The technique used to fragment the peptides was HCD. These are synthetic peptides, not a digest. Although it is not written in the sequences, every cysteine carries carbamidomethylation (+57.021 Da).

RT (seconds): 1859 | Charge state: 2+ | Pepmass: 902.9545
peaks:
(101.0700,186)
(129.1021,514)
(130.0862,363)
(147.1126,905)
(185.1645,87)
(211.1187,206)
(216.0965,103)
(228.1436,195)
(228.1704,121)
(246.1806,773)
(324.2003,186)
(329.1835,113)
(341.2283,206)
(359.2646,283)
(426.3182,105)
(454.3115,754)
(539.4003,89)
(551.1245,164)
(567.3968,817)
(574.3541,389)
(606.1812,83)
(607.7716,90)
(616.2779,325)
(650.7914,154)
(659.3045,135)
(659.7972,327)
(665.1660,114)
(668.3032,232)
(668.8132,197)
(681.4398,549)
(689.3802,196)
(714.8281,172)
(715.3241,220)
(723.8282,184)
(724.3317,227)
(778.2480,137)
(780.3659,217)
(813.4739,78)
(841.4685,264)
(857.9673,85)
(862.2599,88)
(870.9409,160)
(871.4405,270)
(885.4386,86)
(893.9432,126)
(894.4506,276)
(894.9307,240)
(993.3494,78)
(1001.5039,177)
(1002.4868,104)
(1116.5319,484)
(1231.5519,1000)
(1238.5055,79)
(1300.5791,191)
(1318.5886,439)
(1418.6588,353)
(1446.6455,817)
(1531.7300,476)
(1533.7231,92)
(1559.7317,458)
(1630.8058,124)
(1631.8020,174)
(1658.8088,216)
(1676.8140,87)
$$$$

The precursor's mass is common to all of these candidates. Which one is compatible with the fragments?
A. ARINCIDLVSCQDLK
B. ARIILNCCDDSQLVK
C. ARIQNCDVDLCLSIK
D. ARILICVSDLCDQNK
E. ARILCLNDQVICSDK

B (ARIILNCCDDSQLVK).

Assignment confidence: 99%
Peak identities: immonium Q 101.0700, y1-H2O 129.1021, y1-NH3 130.0862, y1 147.1126, b2-NH3 211.1187, internal-SQ 216.0965, b2 228.1436, y2-H2O 228.1704, y2 246.1806, b3-NH3 324.2003, internal-SQL 329.1835, b3 341.2283, y3 359.2646, a4 426.3182, b4 454.3115, a5 539.4003, internal-CCDD 551.1245, b5 567.3968, y5 574.3541, b10-NH3++ 607.7716, b10++ 616.2779, b11-H2O++ 650.7914, b11++ 659.7972, b6 681.4398, y6 689.3802, b12-H2O++ 714.8281, b12-H2O++ 13C 715.3241, b12++ 723.8282, y12-NH3++ 724.3317, b13++ 780.3659, a7 813.4739, b7 841.4685, precursor-H2O++ 893.9432, precursor-NH3++ 894.4506, b8 1001.5039, b9 1116.5319, b10 1231.5519, y10 1238.5055, b11-H2O 1300.5791, b11 1318.5886, b12 1446.6455, a13 1531.7300, b13 1559.7317, a14 1630.8058, a14 13C 1631.8020, b14 1658.8088